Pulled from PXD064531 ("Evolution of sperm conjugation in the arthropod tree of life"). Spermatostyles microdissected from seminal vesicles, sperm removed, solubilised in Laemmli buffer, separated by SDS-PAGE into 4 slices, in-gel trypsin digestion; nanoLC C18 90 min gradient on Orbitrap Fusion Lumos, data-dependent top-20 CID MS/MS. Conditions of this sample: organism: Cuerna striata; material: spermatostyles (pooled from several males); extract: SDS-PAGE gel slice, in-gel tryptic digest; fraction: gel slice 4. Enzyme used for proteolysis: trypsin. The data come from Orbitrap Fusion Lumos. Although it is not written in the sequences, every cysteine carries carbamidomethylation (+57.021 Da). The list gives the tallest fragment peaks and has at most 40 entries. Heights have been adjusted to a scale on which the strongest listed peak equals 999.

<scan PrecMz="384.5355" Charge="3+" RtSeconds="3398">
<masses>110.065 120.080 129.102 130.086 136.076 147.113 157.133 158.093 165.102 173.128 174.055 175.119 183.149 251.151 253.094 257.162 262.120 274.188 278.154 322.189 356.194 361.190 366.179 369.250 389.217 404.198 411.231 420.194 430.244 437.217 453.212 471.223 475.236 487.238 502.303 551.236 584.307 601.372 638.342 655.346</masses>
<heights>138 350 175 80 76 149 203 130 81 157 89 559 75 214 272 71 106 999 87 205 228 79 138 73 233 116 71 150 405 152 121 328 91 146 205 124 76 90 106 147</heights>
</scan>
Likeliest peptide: KSGMM[+15.9949]VIDVR (confidence 60%) or KSGM[+15.9949]MVIDVR (confidence 40%)
Observed mass: 1150.585 Da
Fragment ions, taking the likeliest candidate: y_1 at 175.119; y_2 at 274.188; y_3 at 389.217; y_4 at 502.303; y_5 at 601.372; b_4 at 404.198; b_5 at 551.236; y_1-NH3 at 158.093; y_2-NH3 at 257.162; b_5-CH4SO at 487.238